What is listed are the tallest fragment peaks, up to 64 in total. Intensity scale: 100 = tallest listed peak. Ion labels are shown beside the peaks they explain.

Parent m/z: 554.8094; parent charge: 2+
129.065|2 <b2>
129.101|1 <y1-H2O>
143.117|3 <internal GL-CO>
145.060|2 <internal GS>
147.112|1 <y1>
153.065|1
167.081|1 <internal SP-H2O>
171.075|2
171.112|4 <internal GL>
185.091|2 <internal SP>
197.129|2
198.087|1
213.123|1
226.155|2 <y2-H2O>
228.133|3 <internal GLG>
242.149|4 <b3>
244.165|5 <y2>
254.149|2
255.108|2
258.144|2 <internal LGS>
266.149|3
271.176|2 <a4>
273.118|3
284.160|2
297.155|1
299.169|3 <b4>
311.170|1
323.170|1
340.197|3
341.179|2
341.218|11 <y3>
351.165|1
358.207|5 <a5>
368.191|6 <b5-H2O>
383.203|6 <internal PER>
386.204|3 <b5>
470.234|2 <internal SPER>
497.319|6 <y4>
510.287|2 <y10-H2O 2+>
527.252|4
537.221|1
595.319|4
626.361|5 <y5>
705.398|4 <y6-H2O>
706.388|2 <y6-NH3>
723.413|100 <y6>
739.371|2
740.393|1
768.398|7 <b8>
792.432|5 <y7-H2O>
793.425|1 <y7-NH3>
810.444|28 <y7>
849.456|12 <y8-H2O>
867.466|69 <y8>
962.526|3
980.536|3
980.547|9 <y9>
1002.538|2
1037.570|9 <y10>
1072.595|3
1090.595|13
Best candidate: AGLGSPERPPK [0.99]
Modified residues: none; Theoretical neutral mass: 1107.6037 Da; Precursor mass error: +0.5 ppm; Share of listed intensity explained: 83%; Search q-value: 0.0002; Precursor neutral mass: 1107.604 Da

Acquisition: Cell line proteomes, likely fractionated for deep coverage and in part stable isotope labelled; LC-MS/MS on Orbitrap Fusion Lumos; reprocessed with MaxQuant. The peptides result from digestion with trypsin. Source instrument: Orbitrap Fusion Lumos.